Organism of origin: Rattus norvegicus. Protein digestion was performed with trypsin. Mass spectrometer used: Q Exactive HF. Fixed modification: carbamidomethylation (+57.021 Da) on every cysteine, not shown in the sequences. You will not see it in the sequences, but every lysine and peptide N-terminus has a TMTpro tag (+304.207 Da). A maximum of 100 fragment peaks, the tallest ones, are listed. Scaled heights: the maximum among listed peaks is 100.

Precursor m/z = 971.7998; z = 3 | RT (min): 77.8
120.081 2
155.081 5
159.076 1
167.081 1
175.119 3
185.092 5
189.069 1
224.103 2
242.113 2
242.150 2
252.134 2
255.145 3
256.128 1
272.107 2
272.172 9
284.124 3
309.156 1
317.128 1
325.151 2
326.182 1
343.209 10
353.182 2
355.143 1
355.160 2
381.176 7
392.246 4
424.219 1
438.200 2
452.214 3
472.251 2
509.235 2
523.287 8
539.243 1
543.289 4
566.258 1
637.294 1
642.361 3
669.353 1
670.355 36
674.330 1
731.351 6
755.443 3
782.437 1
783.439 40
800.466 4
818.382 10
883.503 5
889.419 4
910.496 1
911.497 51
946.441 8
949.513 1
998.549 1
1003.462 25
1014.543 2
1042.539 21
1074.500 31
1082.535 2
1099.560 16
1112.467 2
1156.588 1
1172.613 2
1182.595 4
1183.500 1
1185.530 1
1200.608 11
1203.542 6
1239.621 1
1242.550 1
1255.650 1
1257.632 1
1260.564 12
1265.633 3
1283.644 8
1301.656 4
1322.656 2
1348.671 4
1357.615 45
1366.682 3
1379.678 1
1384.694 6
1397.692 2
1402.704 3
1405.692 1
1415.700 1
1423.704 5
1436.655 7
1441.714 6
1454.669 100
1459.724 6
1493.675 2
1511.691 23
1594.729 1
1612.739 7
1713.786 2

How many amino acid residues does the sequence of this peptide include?
A total of 27 residues.

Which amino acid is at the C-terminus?
R, arginine.

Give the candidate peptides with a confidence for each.
SMFLQMGTTTGPPGEAGGASGMAEAPR [almost certain, 99%]

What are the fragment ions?
1454.67 y16
911.50 b5
1357.62 y15
783.44 b4
670.36 b3
1074.50 y12
1003.46 y11
1511.69 y17
1042.54 b6
1099.56 b7
1260.56 y14
1200.61 b8
818.38 y8
343.21 y3
272.17 y2
946.44 y10
523.29 b2
1283.64 b9-H2O
1612.74 y18
381.18 int PPGE
1436.66 y16-H2O
1203.54 y13
1384.69 b10-H2O
1441.71 b11-H2O
731.35 y7
1459.72 b11
155.08 int GP
883.50 a5
889.42 y9
543.29 y5
392.25 b1
1301.66 b9
1182.60 b8-H2O
755.44 a4
284.12 int PGE
255.15 y2-NH3
175.12 y1
1402.70 b10
642.36 a3
452.21 int PPGEA
242.15 int LQ
509.24 int PPGEAG
472.25 y4
120.08 F immonium
252.13 int GPP
1172.61 a8
353.18 int TGPP
1014.54 a6
1713.79 y19
1493.68 y17-H2O
1082.54 b7-NH3
355.16 int PGEA
1185.53 y13-H2O
159.08 int GT
674.33 y6
189.07 int MG
1242.55 y14-H2O
1594.73 y18-H2O
309.16 int GPPG
326.18 y3-NH3
256.13 int TGP
317.13 int QMG

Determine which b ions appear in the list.
b1, b2, b3, b4, b5, b6, b7, b8, b9, b10 and b11.

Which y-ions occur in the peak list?
y1, y2, y3, y4, y5, y6, y7, y8, y9, y10, y11, y12, y13, y14, y15, y16, y17, y18 and y19.

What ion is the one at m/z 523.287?
Identity of m/z 523.287: b2 - the first 2 residues (SM), charge 1+.